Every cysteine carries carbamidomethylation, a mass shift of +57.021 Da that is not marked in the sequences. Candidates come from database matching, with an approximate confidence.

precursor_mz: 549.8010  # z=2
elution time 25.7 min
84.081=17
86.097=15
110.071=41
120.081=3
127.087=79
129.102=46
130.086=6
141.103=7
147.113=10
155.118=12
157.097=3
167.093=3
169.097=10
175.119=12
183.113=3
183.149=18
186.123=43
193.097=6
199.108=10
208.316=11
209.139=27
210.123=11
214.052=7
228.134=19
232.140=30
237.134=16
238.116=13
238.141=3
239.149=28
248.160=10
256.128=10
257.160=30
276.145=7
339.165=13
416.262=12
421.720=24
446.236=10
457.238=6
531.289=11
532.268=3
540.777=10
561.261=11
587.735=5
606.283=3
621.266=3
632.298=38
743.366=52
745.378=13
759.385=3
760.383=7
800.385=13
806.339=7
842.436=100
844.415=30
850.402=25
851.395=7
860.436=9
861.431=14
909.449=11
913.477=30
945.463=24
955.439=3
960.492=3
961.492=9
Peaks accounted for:
175.119,y1
232.140,y2
446.236,y4
561.261,y5
632.298,y6
745.378,y7
842.436,y8
421.720,y8(2+)
913.477,y9
457.238,y9(2+)
186.123,b2
257.160,b3
169.097,b2-NH3
239.149,b3-H2O
84.081,imm(K-NH3)
86.097,imm(L/I)
What it could be:
1. GKAPIADVDGR	99%
Theoretical neutral mass: 1097.5829 Da
Error: +4.1 ppm
Explained intensity: 39%
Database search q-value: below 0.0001
Protein's organism: Amycolatopsis mediterranei
Precursor neutral mass: 1097.587 Da
Order not fixed by the main ion series: G1-K2, V8-D9

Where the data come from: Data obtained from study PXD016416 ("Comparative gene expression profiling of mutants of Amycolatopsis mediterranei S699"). organism=Amycolatopsis mediterranei S699. Sample details: material: cells. The digesting enzyme was trypsin. Acquisition instrument: Q Exactive.